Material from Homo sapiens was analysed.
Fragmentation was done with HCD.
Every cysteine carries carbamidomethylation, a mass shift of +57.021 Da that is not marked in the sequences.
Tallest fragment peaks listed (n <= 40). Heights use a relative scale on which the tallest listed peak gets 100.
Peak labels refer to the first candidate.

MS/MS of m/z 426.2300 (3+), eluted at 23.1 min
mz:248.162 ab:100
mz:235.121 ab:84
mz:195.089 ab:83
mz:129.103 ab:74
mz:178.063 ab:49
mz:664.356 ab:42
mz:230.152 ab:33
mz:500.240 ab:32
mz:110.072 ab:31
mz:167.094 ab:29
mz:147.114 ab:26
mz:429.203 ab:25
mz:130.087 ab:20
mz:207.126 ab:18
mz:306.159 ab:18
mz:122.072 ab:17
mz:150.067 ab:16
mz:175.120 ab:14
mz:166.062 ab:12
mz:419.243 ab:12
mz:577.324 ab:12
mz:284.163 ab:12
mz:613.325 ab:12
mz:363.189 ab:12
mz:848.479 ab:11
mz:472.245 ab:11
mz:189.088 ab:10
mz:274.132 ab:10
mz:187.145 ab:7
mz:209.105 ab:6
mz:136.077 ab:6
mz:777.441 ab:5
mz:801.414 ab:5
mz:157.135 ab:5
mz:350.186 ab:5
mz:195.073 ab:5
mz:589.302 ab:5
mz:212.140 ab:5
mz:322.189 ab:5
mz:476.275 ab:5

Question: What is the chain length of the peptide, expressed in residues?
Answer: Residue count: 12.

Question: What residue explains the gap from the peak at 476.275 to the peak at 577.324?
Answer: The peaks are 101.049 apart, matching threonine (T) with residue mass 101.048.

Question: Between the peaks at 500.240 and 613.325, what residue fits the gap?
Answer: A residue mass of 113.084, that of leucine or isoleucine (L/I), matches the observed gap of 113.085.

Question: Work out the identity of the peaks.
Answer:
110.072 → Imm-H
129.103 → y1-H2O+
130.087 → y1-NH3+
147.114 → y1+
167.094 → a2+
189.088 → ST internal
195.089 → b2+
207.126 → HP-CO internal
209.105 → HA internal
230.152 → y2-H2O+
235.121 → HP internal
248.162 → y2+
274.132 → b3-H2O+
306.159 → PHA internal
322.189 → HAL internal
363.189 → y3+
419.243 → PHAL internal
429.203 → b4+
472.245 → a5+
476.275 → y4+
500.240 → b5+
577.324 → y5+
613.325 → b6+
664.356 → y6+
777.441 → y7+
801.414 → b8+
848.479 → y8+

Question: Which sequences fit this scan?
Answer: GHPHALSTLDTK, probability 0.99